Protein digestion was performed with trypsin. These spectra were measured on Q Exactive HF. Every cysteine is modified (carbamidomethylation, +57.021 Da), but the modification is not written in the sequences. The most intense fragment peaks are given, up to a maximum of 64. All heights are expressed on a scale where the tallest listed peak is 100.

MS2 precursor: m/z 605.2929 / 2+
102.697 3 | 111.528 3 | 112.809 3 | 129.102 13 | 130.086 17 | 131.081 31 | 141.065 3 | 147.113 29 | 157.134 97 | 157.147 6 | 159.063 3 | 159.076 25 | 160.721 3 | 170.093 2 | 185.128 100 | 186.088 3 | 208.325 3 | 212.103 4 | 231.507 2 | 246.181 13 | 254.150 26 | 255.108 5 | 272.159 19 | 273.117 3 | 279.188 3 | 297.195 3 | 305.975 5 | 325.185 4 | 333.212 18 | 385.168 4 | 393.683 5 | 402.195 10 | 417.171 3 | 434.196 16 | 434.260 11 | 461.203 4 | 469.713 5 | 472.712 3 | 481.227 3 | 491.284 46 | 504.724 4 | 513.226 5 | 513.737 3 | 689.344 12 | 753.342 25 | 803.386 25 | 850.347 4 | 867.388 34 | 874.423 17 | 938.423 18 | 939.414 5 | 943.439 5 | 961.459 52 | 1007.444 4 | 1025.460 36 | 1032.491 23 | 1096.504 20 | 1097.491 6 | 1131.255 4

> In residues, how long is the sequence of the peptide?
12 amino acid residues.

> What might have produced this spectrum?
IASANM(ox)DGTSVK [confident]

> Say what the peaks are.
  147.113 y1
  246.181 y2
  333.212 y3
  434.260 y4
  491.284 y5
  753.342 y7
  867.388 y8
  434.196 y8^2+
  938.423 y9
  469.713 y9^2+
  1025.460 y10
  513.226 y10^2+
  1096.504 y11
  185.128 b2
  272.159 b3
  129.102 y1-H2O
  130.086 y1-NH3
  689.344 y7-CH4SO
  803.386 y8-CH4SO
  850.347 y8-NH3
  402.195 y8-CH4SO^2+
  874.423 y9-CH4SO
  461.203 y9-NH3^2+
  961.459 y10-CH4SO
  1007.444 y10-H2O
  504.724 y10-NH3^2+
  1032.491 y11-CH4SO
  254.150 b3-H2O
  325.185 b4-H2O
  157.134 a2
  131.081 int AS-CO
  141.065 int AS-H2O
  159.076 int AS
  186.088 int AN
  255.108 int SAN-H2O
  273.117 int SAN